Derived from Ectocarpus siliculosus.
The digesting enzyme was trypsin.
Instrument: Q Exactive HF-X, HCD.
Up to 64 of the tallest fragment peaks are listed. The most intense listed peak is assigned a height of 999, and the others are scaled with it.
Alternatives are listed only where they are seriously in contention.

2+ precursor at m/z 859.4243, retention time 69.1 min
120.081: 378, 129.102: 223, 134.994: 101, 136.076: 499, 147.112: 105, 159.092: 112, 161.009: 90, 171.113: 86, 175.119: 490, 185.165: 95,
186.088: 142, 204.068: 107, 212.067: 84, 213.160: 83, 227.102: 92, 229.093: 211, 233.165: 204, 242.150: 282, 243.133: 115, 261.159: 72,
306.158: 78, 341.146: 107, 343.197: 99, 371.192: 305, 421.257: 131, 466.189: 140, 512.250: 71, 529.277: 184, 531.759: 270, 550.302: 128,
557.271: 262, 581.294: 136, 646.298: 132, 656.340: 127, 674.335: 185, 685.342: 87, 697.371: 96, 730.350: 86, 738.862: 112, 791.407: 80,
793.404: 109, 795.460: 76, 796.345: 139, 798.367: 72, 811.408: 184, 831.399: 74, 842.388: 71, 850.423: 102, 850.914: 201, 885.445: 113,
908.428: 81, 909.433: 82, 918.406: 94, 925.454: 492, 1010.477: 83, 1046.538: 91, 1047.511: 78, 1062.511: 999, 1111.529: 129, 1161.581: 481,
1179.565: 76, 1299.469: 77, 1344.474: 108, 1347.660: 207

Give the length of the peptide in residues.
14 amino acid residues.

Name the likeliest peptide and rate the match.
1) AGLEWVHNNFEFVR (0.99)

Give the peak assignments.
{"y1+": 175.119, "y3+": 421.257, "y4+": 550.302, "y5+": 697.371, "y6+": 811.408, "y7+": 925.454, "y8+": 1062.511, "y8++": 531.759, "y9+": 1161.581, "y9++": 581.294, "y10+": 1347.660, "y10++": 674.335, "y11++": 738.862, "b3+": 242.150, "b4+": 371.192, "b5+": 557.271, "b6+": 656.340, "b7+": 793.404, "y7-NH3+": 908.428, "a4+": 343.197, "a5+": 529.277, "p-H2O++": 850.423, "p-NH3++": 850.914, "internal GL": 171.113, "internal NN": 229.093, "internal LE": 243.133, "immonium F": 120.081, "immonium W": 159.092, "y7-NH3+ isotope": 909.433}

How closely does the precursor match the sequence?
The calculated m/z is 859.4259, so the error is -1.9 ppm.

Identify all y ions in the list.
y1, y3, y4, y5, y6, y7, y8, y9, y10 and y11.

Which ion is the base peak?
Identity of m/z 1062.511: y8+ - the last 8 residues (HNNFEFVR), charge 1+.

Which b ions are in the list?
b3, b4, b5, b6 and b7.